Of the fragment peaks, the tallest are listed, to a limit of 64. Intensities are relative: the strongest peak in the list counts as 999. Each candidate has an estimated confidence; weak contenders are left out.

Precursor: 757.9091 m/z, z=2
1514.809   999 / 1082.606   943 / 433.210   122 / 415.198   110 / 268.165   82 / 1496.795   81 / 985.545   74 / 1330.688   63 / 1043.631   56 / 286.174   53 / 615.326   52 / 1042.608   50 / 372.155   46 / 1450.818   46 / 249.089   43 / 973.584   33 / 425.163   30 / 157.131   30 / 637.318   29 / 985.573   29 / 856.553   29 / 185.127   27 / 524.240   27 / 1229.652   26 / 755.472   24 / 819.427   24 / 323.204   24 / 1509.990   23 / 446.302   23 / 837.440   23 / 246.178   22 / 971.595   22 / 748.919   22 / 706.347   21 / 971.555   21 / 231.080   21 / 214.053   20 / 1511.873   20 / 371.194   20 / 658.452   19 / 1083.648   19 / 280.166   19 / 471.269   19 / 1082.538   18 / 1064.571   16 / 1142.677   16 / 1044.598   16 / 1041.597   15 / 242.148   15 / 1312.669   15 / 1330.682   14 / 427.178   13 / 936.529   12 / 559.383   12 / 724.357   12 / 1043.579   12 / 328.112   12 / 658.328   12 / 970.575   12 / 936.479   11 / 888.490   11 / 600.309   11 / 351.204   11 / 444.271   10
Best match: ALTM[Oxidation]PPDDVISIVK
Reliability: secure, 99%
Share of listed intensity explained: 77%
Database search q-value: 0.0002
Observed mass: 1513.804 Da
Residues whose order the peaks leave open: A1-L2, S11-I12, V13-K14
Identified fragments:
* 1514.809 = p
* 1082.606 = y10
* 433.210 = b4
* 415.198 = b4-H2O
* 268.165 = b3-H2O
* 985.545 = y9
* 1330.688 = y12
* 286.174 = b3
* 615.326 = y11++
* 249.089 = int TM[Oxidation]
* 425.163 = int PPDD
* 157.131 = a2
* 637.318 = int PPDDVI
* 185.127 = b2
* 1229.652 = y11
* 755.472 = y7-H2O
* 446.302 = y4
* 246.178 = y2
* 748.919 = p-H2O++
* 231.080 = int TM[Oxidation]-H2O
* 658.452 = y6
* 1312.669 = y12-H2O
* 427.178 = int PDDV
* 559.383 = y5
* 328.112 = int PDD
* 888.490 = y8

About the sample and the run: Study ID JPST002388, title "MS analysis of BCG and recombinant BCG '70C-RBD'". Conditions of this sample: organism: Mycobacterium bovis BCG; medium: Sauton medium; extract: SDS-PAGE gel band, in-gel trypsin digest. The sample was digested using trypsin. Source instrument: TripleTOF 5600.